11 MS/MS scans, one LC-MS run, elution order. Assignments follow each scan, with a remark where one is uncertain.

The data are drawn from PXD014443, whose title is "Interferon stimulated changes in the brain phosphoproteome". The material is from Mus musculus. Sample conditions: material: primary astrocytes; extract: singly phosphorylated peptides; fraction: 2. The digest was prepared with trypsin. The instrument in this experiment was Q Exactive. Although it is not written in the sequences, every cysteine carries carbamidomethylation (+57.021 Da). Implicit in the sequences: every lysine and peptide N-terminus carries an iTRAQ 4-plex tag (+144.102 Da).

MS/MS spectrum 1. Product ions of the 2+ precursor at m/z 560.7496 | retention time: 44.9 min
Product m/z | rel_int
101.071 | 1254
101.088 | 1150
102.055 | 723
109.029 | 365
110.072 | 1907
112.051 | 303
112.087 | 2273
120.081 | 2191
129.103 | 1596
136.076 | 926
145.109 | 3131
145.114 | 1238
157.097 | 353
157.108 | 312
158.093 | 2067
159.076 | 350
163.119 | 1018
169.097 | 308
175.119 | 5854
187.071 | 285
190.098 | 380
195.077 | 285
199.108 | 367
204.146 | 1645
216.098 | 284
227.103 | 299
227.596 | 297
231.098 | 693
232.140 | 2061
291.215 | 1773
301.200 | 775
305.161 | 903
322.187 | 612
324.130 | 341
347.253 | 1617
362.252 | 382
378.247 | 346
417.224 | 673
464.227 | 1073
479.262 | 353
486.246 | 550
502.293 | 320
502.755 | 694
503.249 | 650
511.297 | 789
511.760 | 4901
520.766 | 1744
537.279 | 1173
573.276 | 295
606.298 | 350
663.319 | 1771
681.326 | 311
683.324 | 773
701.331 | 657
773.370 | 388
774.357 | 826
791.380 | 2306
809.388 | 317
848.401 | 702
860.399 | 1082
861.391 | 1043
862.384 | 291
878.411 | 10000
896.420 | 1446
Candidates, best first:
#1 SQGS[+79.9663]SQFR 0.98
Peaks accounted for:
* 175.12 = y(1)
* 322.19 = y(2)
* 537.28 = y(4)
* 232.14 = b(1)
* 417.22 = b(3)
* 157.11 = y(1)-H2O
* 158.09 = y(1)-NH3
* 305.16 = y(2)-NH3
* 606.30 = y(5)-H3PO4
* 663.32 = y(6)-H3PO4
* 791.38 = y(7)-H3PO4
* 486.25 = b(4)-H3PO4
* 573.28 = b(5)-H3PO4
* 701.33 = b(6)-H3PO4
* 848.40 = b(7)-H3PO4
* 204.15 = a(1)
* 511.76 = precursor-H3PO4(2+)
* 101.07 = Imm-Q
* 112.09 = Imm-R-NH3
* 120.08 = Imm-F
* 145.11 = tag ion

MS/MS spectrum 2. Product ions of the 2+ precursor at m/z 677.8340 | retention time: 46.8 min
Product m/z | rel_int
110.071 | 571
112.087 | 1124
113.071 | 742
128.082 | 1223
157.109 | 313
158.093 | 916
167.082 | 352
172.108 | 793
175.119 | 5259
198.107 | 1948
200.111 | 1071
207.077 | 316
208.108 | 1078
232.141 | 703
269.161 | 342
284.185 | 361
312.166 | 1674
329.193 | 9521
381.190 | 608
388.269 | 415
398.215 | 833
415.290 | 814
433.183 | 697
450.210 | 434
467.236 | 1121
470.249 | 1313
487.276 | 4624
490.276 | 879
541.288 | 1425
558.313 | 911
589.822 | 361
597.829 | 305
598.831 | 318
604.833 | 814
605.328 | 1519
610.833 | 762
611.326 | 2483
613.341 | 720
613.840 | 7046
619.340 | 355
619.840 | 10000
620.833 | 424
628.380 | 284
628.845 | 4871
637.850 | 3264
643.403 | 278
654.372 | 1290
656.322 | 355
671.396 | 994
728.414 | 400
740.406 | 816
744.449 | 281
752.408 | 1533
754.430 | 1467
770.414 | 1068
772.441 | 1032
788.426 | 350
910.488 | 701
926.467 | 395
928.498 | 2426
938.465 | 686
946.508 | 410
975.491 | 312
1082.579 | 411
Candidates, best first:
#1 RADALTSS[+79.9663]PGR 0.95
Peaks accounted for:
* 175.12 = y(1)
* 232.14 = y(2)
* 329.19 = y(3)
* 487.28 = b(3)
* 558.31 = b(4)
* 671.40 = b(5)
* 772.44 = b(6)
* 157.11 = y(1)-H2O
* 158.09 = y(1)-NH3
* 312.17 = y(3)-NH3
* 398.22 = y(4)-H3PO4
* 770.41 = y(8)-H3PO4
* 470.25 = b(3)-NH3
* 541.29 = b(4)-NH3
* 654.37 = b(5)-NH3
* 754.43 = b(6)-H2O
* 928.50 = b(8)-H3PO4
* 1082.58 = b(10)-H3PO4
* 643.40 = a(5)
* 744.45 = a(6)
* 628.85 = precursor-H3PO4(2+)
* 112.09 = Imm-R-NH3

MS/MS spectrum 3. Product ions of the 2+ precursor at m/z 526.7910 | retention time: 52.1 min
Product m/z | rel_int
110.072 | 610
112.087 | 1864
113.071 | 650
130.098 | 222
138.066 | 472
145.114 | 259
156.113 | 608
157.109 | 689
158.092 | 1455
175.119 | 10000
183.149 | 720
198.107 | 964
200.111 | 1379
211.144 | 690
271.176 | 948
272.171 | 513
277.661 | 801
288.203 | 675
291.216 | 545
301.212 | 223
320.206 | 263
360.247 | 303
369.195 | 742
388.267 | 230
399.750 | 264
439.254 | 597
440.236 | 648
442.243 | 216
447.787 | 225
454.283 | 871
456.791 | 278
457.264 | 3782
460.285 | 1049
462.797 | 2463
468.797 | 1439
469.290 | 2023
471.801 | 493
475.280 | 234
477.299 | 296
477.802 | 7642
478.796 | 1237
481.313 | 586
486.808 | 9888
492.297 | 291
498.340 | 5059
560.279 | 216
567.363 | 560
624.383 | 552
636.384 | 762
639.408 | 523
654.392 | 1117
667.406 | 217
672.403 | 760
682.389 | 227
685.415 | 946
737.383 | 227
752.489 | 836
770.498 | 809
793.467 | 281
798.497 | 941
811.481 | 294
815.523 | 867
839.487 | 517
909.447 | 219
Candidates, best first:
#1 RSS[+79.9663]PLLR 0.98
Peaks accounted for:
* 175.12 = y(1)
* 288.20 = y(2)
* 498.34 = y(4)
* 301.21 = b(1)
* 157.11 = y(1)-H2O
* 158.09 = y(1)-NH3
* 271.18 = y(2)-NH3
* 481.31 = y(4)-NH3
* 567.36 = y(5)-H3PO4
* 654.39 = y(6)-H3PO4
* 457.26 = b(3)-H3PO4
* 277.66 = b(4)-H3PO4(2+)
* 667.41 = b(5)-H3PO4
* 360.25 = a(2)
* 477.80 = precursor-H3PO4(2+)
* 183.15 = int. PL-CO
* 211.14 = int. PL
* 112.09 = Imm-R-NH3

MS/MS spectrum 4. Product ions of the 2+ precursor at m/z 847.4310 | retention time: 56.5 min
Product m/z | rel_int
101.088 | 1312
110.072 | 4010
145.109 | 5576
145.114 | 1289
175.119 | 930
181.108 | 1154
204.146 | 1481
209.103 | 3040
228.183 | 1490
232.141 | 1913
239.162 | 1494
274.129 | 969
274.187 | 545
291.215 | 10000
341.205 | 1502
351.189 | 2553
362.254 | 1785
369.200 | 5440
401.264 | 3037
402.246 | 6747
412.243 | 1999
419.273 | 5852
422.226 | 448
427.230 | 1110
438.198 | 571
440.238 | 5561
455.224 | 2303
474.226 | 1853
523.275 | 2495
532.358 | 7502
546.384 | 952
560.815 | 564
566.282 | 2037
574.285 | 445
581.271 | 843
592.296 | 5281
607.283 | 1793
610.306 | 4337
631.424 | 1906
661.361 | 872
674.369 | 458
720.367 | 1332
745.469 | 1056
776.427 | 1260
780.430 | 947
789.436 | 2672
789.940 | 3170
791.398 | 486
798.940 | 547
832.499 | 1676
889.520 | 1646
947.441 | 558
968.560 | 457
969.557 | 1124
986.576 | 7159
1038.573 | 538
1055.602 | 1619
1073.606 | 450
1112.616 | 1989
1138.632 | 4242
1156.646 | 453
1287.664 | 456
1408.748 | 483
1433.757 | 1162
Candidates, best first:
#1 SHATS[+79.9663]PGSNVIQK 0.70
#2 SHAT[+79.9663]SPGSNVIQK 0.30
The fragments leave the site open.
Peaks accounted for (top candidate):
* 291.22 = y(1)
* 419.27 = y(2)
* 532.36 = y(3)
* 631.42 = y(4)
* 745.47 = y(5)
* 832.50 = y(6)
* 889.52 = y(7)
* 986.58 = y(8)
* 232.14 = b(1)
* 369.20 = b(2)
* 440.24 = b(3)
* 274.19 = y(1)-NH3
* 401.26 = y(2)-H2O
* 402.25 = y(2)-NH3
* 968.56 = y(8)-H2O
* 969.56 = y(8)-NH3
* 1055.60 = y(9)-H3PO4
* 1156.65 = y(10)-H3PO4
* 351.19 = b(2)-H2O
* 422.23 = b(3)-H2O
* 523.28 = b(4)-H2O
* 610.31 = b(5)-H3PO4
* 204.15 = a(1)
* 341.21 = a(2)
* 412.24 = a(3)
* 181.11 = int. HA-CO
* 209.10 = int. HA
* 455.22 = int. PGSNV
* 110.07 = Imm-H
* 145.11 = tag ion

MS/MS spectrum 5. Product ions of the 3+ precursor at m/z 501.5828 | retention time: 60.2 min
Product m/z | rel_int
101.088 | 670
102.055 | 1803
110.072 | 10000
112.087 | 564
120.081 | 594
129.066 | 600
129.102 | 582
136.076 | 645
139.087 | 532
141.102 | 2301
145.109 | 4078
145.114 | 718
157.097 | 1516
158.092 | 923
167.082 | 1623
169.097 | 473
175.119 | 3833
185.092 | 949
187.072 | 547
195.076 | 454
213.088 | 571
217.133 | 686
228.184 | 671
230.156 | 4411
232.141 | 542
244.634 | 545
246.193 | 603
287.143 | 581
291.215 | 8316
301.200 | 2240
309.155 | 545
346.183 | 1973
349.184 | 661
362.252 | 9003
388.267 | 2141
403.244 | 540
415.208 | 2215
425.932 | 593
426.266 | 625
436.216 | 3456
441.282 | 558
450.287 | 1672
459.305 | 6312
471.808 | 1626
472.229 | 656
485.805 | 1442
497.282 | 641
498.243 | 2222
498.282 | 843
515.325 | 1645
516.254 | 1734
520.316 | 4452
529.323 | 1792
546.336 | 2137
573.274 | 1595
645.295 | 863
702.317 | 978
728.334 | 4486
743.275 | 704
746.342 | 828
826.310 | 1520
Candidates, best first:
#1 SNS[+79.9663]TETLSPAK 0.90
#2 SNST[+79.9663]ETLSPAK 0.10
The fragments leave the site open.
Peaks accounted for (top candidate):
* 291.22 = y(1)
* 362.25 = y(2)
* 459.31 = y(3)
* 230.16 = y(3)(2+)
* 546.34 = y(4)
* 232.14 = b(1)
* 346.18 = b(2)
* 743.28 = b(5)
* 415.21 = b(3)-H3PO4
* 516.25 = b(4)-H3PO4
* 645.30 = b(5)-H3PO4
* 746.34 = b(6)-H3PO4
* 826.31 = b(6)-H2O
* 102.06 = Imm-E
* 145.11 = tag ion

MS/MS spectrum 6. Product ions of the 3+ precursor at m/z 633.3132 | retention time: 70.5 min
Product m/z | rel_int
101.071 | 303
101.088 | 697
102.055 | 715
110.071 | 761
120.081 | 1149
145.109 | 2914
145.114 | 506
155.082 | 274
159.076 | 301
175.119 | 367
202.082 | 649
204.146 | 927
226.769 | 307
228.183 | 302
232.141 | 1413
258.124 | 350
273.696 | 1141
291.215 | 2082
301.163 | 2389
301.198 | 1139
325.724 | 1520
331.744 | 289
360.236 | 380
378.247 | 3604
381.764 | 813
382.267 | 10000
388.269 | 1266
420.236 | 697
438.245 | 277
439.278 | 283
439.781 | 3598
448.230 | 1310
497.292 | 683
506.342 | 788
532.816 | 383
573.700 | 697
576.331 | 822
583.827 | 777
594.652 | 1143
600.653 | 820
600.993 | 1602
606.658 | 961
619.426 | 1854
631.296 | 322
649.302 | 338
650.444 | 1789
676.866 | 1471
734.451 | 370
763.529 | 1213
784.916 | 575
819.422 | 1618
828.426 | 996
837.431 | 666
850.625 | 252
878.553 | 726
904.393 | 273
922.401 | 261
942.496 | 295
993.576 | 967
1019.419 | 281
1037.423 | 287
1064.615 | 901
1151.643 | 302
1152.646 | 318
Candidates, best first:
#1 SS[+79.9663]FSNSADDIKSK 0.95
Peaks accounted for:
* 291.22 = y(1)
* 378.25 = y(2)
* 650.44 = y(3)
* 325.72 = y(3)(2+)
* 763.53 = y(4)
* 382.27 = y(4)(2+)
* 878.55 = y(5)
* 439.78 = y(5)(2+)
* 993.58 = y(6)
* 497.29 = y(6)(2+)
* 1064.62 = y(7)
* 532.82 = y(7)(2+)
* 1151.64 = y(8)
* 576.33 = y(8)(2+)
* 676.87 = y(10)(2+)
* 232.14 = b(1)
* 360.24 = y(2)-H2O
* 784.92 = y(12)-H3PO4(2+)
* 301.16 = b(2)-H3PO4
* 448.23 = b(3)-H3PO4
* 649.30 = b(5)-H3PO4
* 922.40 = b(8)-H3PO4
* 1037.42 = b(9)-H3PO4
* 204.15 = a(1)
* 600.65 = precursor-H3PO4(3+)
* 159.08 = int. SA
* 202.08 = int. SN
* 120.08 = Imm-F
* 145.11 = tag ion
* 600.99 = precursor-H3PO4(3+) isotope
* 1152.65 = y(8) isotope

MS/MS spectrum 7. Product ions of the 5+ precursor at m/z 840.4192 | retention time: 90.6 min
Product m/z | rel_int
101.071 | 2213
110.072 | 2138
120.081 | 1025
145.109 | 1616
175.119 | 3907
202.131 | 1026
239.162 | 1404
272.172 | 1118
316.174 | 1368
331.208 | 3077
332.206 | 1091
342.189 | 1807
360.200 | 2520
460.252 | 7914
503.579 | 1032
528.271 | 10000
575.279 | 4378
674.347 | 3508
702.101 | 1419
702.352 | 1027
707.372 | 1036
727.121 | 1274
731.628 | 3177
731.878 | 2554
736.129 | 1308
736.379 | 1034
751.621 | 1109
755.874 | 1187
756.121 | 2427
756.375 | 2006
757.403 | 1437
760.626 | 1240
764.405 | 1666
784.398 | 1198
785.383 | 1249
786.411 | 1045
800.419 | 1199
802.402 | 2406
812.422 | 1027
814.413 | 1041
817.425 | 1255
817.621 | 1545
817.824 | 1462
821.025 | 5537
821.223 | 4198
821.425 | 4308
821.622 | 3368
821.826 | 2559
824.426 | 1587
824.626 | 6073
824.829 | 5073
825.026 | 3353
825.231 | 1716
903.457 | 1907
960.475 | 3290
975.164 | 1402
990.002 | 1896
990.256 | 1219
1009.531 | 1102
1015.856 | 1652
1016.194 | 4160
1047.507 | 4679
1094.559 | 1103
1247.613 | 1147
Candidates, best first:
#1 GGTPAGSTRGS[+79.9663]PTRPNPPVRNLHQSGFSLSGTQVDEGVR 0.40
#2 GGT[+79.9663]PAGSTRGSPTRPNPPVRNLHQSGFSLSGTQVDEGVR 0.25
#3 GGTPAGS[+79.9663]TRGSPTRPNPPVRNLHQSGFSLSGTQVDEGVR 0.15
#4 GGTPAGST[+79.9663]RGSPTRPNPPVRNLHQSGFSLSGTQVDEGVR 0.05
The fragments leave the site open.
Peaks accounted for (top candidate):
* 175.12 = y(1)
* 331.21 = y(3)
* 460.25 = y(4)
* 575.28 = y(5)
* 674.35 = y(6)
* 802.40 = y(7)
* 903.46 = y(8)
* 960.48 = y(9)
* 1047.51 = y(10)
* 1247.61 = y(12)
* 1015.86 = y(28)(3+)
* 202.13 = b(1)
* 360.20 = b(3)
* 784.40 = y(7)-H2O
* 785.38 = y(7)-NH3
* 342.19 = b(3)-H2O
* 528.27 = b(11)-H3PO4(2+)
* 332.21 = a(3)
* 101.07 = Imm-Q
* 110.07 = Imm-H
* 120.08 = Imm-F
* 145.11 = tag ion
* 1016.19 = y(28)(3+) isotope

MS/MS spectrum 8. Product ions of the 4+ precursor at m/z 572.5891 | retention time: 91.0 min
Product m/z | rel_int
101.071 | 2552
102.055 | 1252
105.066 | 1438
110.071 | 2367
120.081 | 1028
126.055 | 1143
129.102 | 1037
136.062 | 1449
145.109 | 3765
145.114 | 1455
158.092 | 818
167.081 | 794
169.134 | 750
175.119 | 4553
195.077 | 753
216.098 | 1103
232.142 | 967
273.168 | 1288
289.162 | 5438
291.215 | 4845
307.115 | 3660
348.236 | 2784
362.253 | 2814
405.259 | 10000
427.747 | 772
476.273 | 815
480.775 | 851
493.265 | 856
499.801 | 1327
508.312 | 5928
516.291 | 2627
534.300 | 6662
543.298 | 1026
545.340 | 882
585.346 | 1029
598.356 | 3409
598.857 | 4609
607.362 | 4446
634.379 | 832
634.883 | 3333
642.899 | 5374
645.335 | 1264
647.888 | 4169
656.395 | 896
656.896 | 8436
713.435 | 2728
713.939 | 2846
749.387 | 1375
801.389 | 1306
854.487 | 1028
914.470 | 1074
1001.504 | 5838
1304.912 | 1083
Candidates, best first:
#1 QVGNVTKPTVIISQEGGK 0.99
Peaks accounted for:
* 291.22 = y(1)
* 348.24 = y(2)
* 405.26 = y(3)
* 534.30 = y(4)
* 749.39 = y(6)
* 273.17 = b(1)
* 543.30 = b(4)
* 508.31 = b(7)(2+)
* 607.36 = b(9)(2+)
* 656.90 = b(10)(2+)
* 713.44 = b(11)(2+)
* 516.29 = y(4)-H2O
* 645.34 = y(5)-NH3
* 499.80 = b(7)-NH3(2+)
* 598.36 = b(9)-H2O(2+)
* 647.89 = b(10)-H2O(2+)
* 216.10 = int. SQ
* 101.07 = Imm-Q
* 102.06 = Imm-E
* 145.11 = tag ion
* 598.86 = b(9)-H2O(2+) isotope
* 713.94 = b(11)(2+) isotope

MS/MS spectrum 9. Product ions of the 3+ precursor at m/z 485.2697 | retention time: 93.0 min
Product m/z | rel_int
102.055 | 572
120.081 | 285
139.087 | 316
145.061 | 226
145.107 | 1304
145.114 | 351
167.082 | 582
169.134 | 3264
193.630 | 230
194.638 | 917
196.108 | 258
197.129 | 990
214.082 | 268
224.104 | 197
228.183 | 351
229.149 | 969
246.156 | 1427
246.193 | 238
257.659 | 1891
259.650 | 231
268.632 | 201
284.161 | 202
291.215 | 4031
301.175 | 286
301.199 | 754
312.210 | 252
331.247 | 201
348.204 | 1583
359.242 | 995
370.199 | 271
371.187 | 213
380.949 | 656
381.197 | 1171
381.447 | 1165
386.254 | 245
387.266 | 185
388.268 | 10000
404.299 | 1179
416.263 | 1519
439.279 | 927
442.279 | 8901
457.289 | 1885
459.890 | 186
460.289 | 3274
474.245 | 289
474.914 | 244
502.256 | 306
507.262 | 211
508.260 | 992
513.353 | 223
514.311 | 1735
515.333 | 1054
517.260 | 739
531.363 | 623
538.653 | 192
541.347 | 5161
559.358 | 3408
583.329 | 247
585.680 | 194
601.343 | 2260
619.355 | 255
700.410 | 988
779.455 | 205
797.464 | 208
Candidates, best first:
#1 TITVPVSGS[+79.9663]PK 0.99
Peaks accounted for:
* 291.22 = y(1)
* 388.27 = y(2)
* 194.64 = y(2)(2+)
* 246.16 = b(1)
* 359.24 = b(2)
* 460.29 = b(3)
* 559.36 = b(4)
* 457.29 = y(3)-H3PO4
* 229.15 = y(3)-H3PO4(2+)
* 514.31 = y(4)-H3PO4
* 257.66 = y(4)-H3PO4(2+)
* 601.34 = y(5)-H3PO4
* 301.18 = y(5)-H3PO4(2+)
* 700.41 = y(6)-H3PO4
* 797.46 = y(7)-H3PO4
* 442.28 = b(3)-H2O
* 541.35 = b(4)-H2O
* 331.25 = a(2)
* 531.36 = a(4)
* 145.06 = int. SG
* 169.13 = int. VP-CO
* 197.13 = int. VP
* 284.16 = int. PVS

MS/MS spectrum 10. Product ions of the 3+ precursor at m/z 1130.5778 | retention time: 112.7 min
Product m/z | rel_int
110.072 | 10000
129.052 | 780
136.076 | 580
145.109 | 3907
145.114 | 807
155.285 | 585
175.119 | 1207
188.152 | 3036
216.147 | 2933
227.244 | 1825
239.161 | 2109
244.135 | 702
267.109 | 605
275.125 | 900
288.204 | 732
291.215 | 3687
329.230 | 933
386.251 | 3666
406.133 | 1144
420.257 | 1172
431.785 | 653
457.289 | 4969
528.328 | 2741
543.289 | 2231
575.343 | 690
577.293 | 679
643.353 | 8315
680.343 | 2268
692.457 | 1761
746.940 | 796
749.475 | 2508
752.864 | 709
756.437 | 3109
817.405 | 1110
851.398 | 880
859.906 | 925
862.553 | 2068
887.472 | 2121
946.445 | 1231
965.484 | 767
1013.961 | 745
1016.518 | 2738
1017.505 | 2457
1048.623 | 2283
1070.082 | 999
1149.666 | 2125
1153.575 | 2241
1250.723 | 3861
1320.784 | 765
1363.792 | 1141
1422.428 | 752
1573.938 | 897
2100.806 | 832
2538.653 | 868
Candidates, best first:
#1 ALGAADLMEHHS[+79.9663]GSQSPLLTTGELGKEK 0.60
#2 ALGAADLMEHHSGSQS[+79.9663]PLLTTGELGKEK 0.30
#3 ALGAADLMEHHSGS[+79.9663]QSPLLTTGELGKEK 0.10
The fragments leave the site open.
Peaks accounted for (top candidate):
* 291.22 = y(1)
* 420.26 = y(2)
* 692.46 = y(3)
* 749.48 = y(4)
* 862.55 = y(5)
* 431.79 = y(5)(2+)
* 1048.62 = y(7)
* 1149.67 = y(8)
* 575.34 = y(8)(2+)
* 1250.72 = y(9)
* 1363.79 = y(10)
* 1573.94 = y(12)
* 216.15 = b(1)
* 329.23 = b(2)
* 386.25 = b(3)
* 457.29 = b(4)
* 528.33 = b(5)
* 643.35 = b(6)
* 756.44 = b(7)
* 887.47 = b(8)
* 1016.52 = b(9)
* 1153.58 = b(10)
* 577.29 = b(10)(2+)
* 1013.96 = b(18)(2+)
* 1070.08 = y(18)-H3PO4(2+)
* 859.91 = b(16)-H3PO4(2+)
* 188.15 = a(1)
* 267.11 = int. EH
* 275.13 = int. HH
* 110.07 = Imm-H
* 145.11 = tag ion

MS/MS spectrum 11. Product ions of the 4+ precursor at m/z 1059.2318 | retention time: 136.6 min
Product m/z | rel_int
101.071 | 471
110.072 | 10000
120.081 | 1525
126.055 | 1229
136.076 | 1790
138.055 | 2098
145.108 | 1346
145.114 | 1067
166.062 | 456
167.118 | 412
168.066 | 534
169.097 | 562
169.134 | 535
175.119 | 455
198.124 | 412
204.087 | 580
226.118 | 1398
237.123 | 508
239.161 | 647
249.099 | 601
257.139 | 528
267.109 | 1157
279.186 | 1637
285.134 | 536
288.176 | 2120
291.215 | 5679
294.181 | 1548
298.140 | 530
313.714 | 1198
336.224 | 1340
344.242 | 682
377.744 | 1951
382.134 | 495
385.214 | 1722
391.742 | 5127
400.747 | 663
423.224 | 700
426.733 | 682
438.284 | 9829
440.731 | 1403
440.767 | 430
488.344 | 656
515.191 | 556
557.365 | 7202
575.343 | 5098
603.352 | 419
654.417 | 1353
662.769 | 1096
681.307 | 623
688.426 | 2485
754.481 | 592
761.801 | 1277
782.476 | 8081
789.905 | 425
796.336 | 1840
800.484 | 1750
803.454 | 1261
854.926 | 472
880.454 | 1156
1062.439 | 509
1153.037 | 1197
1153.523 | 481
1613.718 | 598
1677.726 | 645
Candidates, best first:
#1 RGRSPQPPAEEDEDDFDDT[+79.9663]LVAIDTYNCDLHFK 0.25
#2 RGRS[+79.9663]PQPPAEEDEDDFDDTLVAIDTYNCDLHFK 0.20
#3 RGRSPQPPAEEDEDDFDDTLVAIDT[+79.9663]YNCDLHFK 0.15
The fragments leave the site open.
Peaks accounted for (top candidate):
* 291.22 = y(1)
* 438.28 = y(2)
* 575.34 = y(3)
* 288.18 = y(3)(2+)
* 688.43 = y(4)
* 803.45 = y(5)
* 298.14 = int. PAE
* 101.07 = Imm-Q
* 110.07 = Imm-H
* 120.08 = Imm-F
* 136.08 = Imm-Y
* 145.11 = tag ion